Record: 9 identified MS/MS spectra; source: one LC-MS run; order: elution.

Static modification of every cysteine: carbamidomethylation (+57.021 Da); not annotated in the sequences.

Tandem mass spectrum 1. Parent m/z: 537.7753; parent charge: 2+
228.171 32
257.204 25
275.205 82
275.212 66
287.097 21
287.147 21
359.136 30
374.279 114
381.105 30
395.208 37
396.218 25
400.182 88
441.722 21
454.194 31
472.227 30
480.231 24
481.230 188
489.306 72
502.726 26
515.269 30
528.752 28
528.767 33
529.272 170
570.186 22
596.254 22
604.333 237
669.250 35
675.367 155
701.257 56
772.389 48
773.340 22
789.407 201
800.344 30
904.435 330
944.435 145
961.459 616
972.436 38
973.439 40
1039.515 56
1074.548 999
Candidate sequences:
#1 LGDNADDVKK (0.99)
Calculated mass: 1073.5353 Da | Cleavages seen: 8 of 9
Fragment matches: [(228.17, "internal VK"), (275.21, "y2"), (287.10, "internal GDN"), (374.28, "y3"), (395.21, "y7^2"), (400.18, "b4"), (454.19, "b5-NH3"), (472.23, "y9-H2O^2"), (481.23, "y9^2"), (489.31, "y4"), (528.77, "precursor-H2O^2"), (604.33, "y5"), (675.37, "y6"), (772.39, "y7-NH3"), (789.41, "y7"), (800.34, "b8"), (904.44, "y8"), (944.44, "y9-NH3"), (961.46, "y9"), (1074.55, "precursor")]

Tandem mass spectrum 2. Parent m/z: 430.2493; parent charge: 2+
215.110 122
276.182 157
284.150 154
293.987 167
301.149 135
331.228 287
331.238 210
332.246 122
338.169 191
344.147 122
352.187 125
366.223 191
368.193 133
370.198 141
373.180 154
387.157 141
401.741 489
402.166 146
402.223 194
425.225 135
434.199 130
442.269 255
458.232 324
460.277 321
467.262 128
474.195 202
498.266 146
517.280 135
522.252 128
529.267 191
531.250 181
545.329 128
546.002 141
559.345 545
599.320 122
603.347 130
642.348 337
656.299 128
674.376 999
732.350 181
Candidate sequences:
#1 GKDVELAK (0.99)
Calculated mass: 858.4811 Da | Cleavages seen: 6 of 7
Fragment matches: [(301.15, "b3"), (331.24, "y3"), (344.15, "internal DVE"), (401.74, "y7^2"), (442.27, "y4-H2O"), (460.28, "y4"), (529.27, "b5"), (559.35, "y5"), (642.35, "b6"), (674.38, "y6")]

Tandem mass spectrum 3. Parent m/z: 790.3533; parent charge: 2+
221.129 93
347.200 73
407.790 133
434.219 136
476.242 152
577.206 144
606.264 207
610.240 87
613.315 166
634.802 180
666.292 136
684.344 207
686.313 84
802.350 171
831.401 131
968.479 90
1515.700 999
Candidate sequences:
#1 TFM[Oxidation]SEHFAHETAR (0.99)
Calculated mass: 1578.6885 Da | Cleavages seen: 7 of 12
Fragment matches: [(221.13, "a2"), (347.20, "y3"), (476.24, "y4"), (613.32, "y5"), (666.29, "y11^2"), (684.34, "y6"), (831.40, "y7"), (968.48, "y8")]

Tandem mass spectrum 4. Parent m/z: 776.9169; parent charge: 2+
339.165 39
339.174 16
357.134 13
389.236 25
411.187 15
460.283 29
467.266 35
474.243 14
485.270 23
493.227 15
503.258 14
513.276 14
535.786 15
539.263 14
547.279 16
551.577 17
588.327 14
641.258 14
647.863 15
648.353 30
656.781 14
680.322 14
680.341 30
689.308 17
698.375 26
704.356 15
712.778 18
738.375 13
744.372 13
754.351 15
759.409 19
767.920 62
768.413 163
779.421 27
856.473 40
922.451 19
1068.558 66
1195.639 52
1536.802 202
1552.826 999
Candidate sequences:
#1 QEVKPDPVAEAIEK (0.90)
Calculated mass: 1551.8144 Da | Cleavages seen: 5 of 13
Fragment matches: [(339.17, "b3-H2O"), (389.24, "y3"), (460.28, "y4"), (467.27, "b4-H2O"), (474.24, "b9-NH3^2"), (485.27, "b4"), (547.28, "b10^2"), (648.35, "y12^2"), (680.32, "b6-NH3"), (767.92, "precursor-H2O^2"), (768.41, "precursor-NH3^2"), (856.47, "y8"), (1068.56, "y10"), (1552.83, "precursor")]

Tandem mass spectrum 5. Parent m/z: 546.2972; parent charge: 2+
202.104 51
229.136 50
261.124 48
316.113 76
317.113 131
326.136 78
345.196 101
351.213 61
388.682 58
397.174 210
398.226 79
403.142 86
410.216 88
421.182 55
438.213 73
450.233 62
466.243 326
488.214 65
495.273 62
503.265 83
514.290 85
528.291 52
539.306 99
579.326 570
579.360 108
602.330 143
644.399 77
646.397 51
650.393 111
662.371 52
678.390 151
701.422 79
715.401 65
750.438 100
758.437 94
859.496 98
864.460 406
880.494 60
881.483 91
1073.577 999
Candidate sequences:
#1 QVDAVIGAYR (0.90)
Calculated mass: 1090.5771 Da | Cleavages seen: 4 of 9
Fragment matches: [(326.14, "b3-NH3"), (397.17, "b4-NH3"), (466.24, "y4"), (579.33, "y5"), (678.39, "y6"), (864.46, "y8")]

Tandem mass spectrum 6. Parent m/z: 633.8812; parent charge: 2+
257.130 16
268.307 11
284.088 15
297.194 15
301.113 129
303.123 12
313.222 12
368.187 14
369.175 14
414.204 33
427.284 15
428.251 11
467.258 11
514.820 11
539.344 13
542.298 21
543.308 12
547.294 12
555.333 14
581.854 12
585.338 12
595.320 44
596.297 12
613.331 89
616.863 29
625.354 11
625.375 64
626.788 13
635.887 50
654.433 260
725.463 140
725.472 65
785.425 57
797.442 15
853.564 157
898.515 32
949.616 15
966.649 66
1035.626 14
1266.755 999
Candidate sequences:
#1 NGELKAPIVIGR (0.90)
Calculated mass: 1265.7456 Da | Cleavages seen: 5 of 11
Fragment matches: [(284.09, "b3-NH3"), (297.19, "internal KAP"), (301.11, "b3"), (313.22, "internal LKA"), (414.20, "b4"), (427.28, "y8^2"), (428.25, "internal GELK"), (539.34, "y10-H2O^2"), (542.30, "b5"), (585.34, "a6"), (595.32, "b6-H2O"), (596.30, "b6-NH3"), (613.33, "b6"), (625.38, "precursor-NH3^2"), (654.43, "y6"), (725.46, "y7"), (853.56, "y8"), (949.62, "y9-NH3"), (966.65, "y9"), (1035.63, "b10"), (1266.76, "precursor")]

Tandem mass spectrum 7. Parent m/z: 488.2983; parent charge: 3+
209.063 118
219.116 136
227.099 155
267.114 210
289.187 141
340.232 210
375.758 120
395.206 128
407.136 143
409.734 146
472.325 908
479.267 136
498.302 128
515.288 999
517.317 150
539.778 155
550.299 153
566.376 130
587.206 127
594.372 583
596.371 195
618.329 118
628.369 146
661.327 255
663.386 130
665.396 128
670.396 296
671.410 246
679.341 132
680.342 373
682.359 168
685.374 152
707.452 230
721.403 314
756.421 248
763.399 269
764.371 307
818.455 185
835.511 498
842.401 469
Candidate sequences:
#1 IGRPLGIAGLPEAAK (0.90)
Calculated mass: 1461.8667 Da | Cleavages seen: 5 of 14
Fragment matches: [(289.19, "y3"), (515.29, "y5"), (566.38, "a6"), (594.37, "b6"), (628.37, "y6"), (707.45, "b7"), (756.42, "y8"), (835.51, "b9")]

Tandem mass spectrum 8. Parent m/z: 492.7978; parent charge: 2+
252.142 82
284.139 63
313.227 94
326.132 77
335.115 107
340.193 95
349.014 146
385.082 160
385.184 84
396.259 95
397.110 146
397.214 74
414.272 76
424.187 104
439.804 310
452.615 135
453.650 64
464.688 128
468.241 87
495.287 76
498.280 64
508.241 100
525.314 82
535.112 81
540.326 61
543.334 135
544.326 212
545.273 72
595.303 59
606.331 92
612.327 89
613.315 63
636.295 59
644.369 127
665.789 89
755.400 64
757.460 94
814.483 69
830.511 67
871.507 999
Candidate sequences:
#1 IGGITPWLK (0.99)
Calculated mass: 983.5804 Da | Cleavages seen: 5 of 8
Fragment matches: [(385.18, "internal TPW"), (543.33, "y4"), (644.37, "y5"), (757.46, "y6"), (814.48, "y7"), (871.51, "y8")]

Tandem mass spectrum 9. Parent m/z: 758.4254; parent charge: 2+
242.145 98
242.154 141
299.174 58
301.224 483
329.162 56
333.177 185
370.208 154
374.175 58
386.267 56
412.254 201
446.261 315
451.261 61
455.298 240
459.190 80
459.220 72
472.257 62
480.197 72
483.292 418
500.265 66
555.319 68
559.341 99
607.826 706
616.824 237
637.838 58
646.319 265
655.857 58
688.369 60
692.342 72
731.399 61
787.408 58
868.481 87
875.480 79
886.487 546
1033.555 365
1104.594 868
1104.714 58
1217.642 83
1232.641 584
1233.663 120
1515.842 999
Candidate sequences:
#1 LGIQAFEPTLIEGK (0.99)
Calculated mass: 1514.8344 Da | Cleavages seen: 7 of 13
Fragment matches: [(333.18, "y3"), (370.21, "internal GIQA"), (412.25, "b4"), (446.26, "y4"), (455.30, "a5"), (483.29, "b5"), (559.34, "y5"), (607.83, "y11-H2O^2"), (616.82, "y11^2"), (868.48, "y8-H2O"), (886.49, "y8"), (1033.56, "y9"), (1104.59, "y10"), (1232.64, "y11"), (1515.84, "precursor")]

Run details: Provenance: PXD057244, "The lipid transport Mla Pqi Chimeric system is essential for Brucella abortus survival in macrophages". The sample was prepared from Brucella abortus. Experimental condition: material: cell lysate; extract: Strep-tag affinity pull-down of MpcA (MagStrep XT beads). The digestion used trypsin. Which instrument? timsTOF Pro.